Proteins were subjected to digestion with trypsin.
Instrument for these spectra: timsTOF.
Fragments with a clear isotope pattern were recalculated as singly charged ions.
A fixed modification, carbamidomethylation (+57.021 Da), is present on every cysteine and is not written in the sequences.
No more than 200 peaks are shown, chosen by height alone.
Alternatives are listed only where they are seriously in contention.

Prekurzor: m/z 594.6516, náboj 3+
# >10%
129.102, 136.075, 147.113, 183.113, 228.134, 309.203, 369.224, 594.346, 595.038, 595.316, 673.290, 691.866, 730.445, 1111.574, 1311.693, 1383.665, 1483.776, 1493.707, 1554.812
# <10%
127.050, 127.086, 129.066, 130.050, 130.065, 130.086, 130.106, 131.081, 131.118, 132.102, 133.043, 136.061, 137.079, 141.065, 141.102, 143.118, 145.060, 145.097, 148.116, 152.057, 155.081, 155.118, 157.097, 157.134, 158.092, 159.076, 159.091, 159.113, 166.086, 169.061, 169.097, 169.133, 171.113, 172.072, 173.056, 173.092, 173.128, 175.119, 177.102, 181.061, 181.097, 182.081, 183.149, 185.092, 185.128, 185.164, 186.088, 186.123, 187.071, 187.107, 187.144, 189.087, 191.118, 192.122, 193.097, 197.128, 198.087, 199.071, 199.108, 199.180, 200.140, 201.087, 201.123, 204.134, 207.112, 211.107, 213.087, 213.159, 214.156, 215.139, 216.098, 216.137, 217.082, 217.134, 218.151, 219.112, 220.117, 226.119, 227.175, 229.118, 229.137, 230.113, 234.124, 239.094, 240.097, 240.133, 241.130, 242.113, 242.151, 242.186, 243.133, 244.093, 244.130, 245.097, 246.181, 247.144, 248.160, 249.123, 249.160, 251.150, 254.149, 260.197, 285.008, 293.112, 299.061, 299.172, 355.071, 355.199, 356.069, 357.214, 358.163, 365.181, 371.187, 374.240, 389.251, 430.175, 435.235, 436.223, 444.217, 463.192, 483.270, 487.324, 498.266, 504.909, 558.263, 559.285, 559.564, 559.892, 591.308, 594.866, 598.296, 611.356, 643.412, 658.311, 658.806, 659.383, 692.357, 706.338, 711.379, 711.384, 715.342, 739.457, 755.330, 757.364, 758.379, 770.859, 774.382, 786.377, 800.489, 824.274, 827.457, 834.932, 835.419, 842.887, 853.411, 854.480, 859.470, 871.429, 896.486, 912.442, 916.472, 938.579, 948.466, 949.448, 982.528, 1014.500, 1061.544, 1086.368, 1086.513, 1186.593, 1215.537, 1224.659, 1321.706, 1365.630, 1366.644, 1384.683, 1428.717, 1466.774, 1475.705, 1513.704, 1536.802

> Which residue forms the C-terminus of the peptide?
R, that is, arginine.

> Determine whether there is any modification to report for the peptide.
No, none.

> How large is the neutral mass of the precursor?
1780.933 Da, i.e. (m/z − 1.00728) × 3.

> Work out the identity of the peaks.
175.119 y1 +R | 369.224 y3 +PP | 498.266 y4 +E | 611.356 y5 +I | 854.480 y7 +DK | 982.528 y8 +Q | 1111.574 y9 +E | 1224.659 y10 +L | 1311.693 y11 +S | 691.866 y12²⁺ +A | 1483.776 y13 +T | 1554.812 y14 +A | 834.932 y15²⁺ +N | 228.134 b2 +LN | 299.172 b3 +A | 158.092 y1-NH3 | 1536.802 y14-H2O | 211.107 b2-NH3 | 200.140 a2 | 226.119 ATA-H2O internal | 244.130 ATA internal | 357.214 DKI internal | 229.137 b2+i

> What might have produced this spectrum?
1. LNATASLEQDKIEPPR, confident